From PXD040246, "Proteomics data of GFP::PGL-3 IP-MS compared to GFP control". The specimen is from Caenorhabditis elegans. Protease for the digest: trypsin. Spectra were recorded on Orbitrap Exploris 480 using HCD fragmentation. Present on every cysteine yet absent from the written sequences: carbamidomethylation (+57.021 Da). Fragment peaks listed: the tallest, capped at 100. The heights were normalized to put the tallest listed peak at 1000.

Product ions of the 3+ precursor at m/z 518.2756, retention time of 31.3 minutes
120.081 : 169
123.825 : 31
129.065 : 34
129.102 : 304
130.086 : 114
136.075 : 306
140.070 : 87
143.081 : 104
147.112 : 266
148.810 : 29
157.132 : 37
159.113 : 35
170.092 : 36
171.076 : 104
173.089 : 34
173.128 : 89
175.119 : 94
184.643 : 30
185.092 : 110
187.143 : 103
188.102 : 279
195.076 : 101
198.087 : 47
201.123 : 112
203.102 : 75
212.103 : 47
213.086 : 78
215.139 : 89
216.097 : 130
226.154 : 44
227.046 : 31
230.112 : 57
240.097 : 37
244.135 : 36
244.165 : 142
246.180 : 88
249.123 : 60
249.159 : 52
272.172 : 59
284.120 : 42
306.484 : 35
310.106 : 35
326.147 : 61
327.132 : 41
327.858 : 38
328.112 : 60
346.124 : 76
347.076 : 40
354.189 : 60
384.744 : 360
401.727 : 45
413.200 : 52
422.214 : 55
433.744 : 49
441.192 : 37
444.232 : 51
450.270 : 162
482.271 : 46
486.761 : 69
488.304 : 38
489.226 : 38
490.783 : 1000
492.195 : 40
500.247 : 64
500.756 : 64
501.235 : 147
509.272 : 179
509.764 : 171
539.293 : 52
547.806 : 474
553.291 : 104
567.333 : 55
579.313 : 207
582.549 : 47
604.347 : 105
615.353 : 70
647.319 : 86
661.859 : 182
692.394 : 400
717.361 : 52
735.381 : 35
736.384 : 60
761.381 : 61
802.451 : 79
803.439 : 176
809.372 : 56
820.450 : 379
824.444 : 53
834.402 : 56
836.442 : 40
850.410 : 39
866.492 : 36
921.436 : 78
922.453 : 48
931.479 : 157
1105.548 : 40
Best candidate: ETDLNPDAIGVRPR
Estimated probability: 99%
Modifications: none | Molecular formula: C65H109N21O23 | Monoisotopic mass: 1551.8005 Da | Intensity explained: 28% | Cleavages seen: 7 of 13 | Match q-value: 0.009 | Protein: Probable pre-mRNA-splicing factor ATP-dependent RNA helicase mog-5 (mog-5, Q09530) | Location: 318-331 | Species: Caenorhabditis elegans | Measured neutral mass: 1551.805 Da | Order not fixed by the main ion series: E1-T2, P6-D7, A8-R12
Ion assignments: 175.119 is y1, 272.172 is y2, 384.744 is y7++, 490.783 is y9++, 547.806 is y10++, 604.347 is y11++, 661.859 is y12++, 346.124 is b3, 567.333 is y5-NH3, 866.492 is y8-NH3, 433.744 is y8-NH3++, 482.271 is y9-NH3++, 539.293 is y10-NH3++, 213.086 is b2-H2O, 328.112 is b3-H2O, 441.192 is b4-H2O, 203.102 is a2